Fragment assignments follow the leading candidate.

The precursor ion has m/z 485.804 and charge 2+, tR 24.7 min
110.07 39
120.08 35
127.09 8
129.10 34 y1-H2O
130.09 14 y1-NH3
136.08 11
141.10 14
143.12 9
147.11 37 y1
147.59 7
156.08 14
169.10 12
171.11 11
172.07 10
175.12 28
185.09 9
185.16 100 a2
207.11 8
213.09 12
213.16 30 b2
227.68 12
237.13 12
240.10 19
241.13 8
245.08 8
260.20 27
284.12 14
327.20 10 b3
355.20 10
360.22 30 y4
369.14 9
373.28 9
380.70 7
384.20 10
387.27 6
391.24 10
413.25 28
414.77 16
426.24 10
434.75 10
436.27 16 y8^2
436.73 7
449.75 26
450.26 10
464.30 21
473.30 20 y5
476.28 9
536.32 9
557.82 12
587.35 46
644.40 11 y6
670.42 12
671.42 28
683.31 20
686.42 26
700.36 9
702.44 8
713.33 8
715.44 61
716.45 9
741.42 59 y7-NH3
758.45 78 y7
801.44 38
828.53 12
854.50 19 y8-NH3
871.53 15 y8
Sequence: VLNK[Carbamyl]LGGVK (90%)
Modifications: carbamylation on K4
Bonds covered: 6 of 8
From protein: Copper transport protein ATOX1 (ATOX1, O00244)
Protein positions: 22-30
Neutral mass: 969.593 Da
Order not fixed by the main ion series: G6-V8

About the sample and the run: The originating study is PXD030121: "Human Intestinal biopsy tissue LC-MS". The sample derives from Homo sapiens. Biopsy ground in liquid nitrogen, TCA/acetone precipitation, urea solubilisation, reduction/alkylation, trypsin digestion; EASY-nLC 1200 nanoflow LC, Orbitrap Exploris 480, label-free. The sample: material: colon biopsy tissue; clinical group: severe ulcerative colitis; treatment: none (no infliximab history). The digesting enzyme was trypsin. Acquired on Orbitrap Exploris 480 with HCD.